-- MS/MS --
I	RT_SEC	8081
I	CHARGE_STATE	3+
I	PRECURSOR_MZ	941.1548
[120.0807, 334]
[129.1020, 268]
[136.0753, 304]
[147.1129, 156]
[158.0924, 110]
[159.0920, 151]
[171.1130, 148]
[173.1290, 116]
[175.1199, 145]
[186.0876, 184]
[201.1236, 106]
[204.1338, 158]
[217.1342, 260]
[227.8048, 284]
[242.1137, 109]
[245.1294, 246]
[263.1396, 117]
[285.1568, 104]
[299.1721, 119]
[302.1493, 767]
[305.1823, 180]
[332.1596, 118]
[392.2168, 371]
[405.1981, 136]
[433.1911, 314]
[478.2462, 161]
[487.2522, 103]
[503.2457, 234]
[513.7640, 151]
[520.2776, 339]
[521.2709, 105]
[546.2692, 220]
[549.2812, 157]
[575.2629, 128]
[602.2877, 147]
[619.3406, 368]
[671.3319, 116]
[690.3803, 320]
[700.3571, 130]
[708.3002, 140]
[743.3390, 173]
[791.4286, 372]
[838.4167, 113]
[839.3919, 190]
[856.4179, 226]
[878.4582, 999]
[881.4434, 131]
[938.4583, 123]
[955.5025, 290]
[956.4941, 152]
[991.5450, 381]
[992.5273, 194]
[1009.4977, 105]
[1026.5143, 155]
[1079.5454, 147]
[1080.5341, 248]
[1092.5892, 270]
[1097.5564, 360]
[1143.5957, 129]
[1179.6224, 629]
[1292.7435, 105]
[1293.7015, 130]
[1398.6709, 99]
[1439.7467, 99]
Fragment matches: 147.11 = y1, 204.13 = y2, 305.18 = y3, 392.22 = y4, 520.28 = y5, 619.34 = y6, 690.38 = y7, 791.43 = y8, 878.46 = y9, 991.55 = y10, 1092.59 = y11, 1179.62 = y12, 186.09 = b2, 743.34 = b8, 856.42 = b9, 1026.51 = b11, 1097.56 = b12, 129.10 = y1-18, 503.25 = y5-17, 838.42 = b9-18, 839.39 = b9-17, 938.46 = b10-17, 1009.50 = b11-17, 1079.55 = b12-18, 1080.53 = b12-17, 158.09 = a2, 171.11 = internal-VA, 173.13 = internal-SL-28, 201.12 = internal-SL, 217.13 = internal-PF-28, 245.13 = internal-PF, 299.17 = internal-AVQ, 302.15 = internal-PFG, 433.19 = internal-PFGM, 120.08 = immonium F
ID: NAGENGSLLVAAPFGMLSTISTAVQSTGK (confidence 99%)
Modifications: none
Molecular formula: C121H201N33O42S
Theoretical neutral mass: 2820.4328 Da
Error: +3.5 ppm
Intensity explained: 69%
Bond coverage: 17 of 28
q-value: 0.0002
Protein: Protein FAM114A2 (Fam114a2, Q8VE88)
Position in protein: 135-163
Protein's organism: Mus musculus

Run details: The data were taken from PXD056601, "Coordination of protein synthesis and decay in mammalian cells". The origin of the sample is Mus musculus. The peptides come from proteins digested with trypsin. Acquisition details: instrument Orbitrap Exploris 480, fragmentation HCD.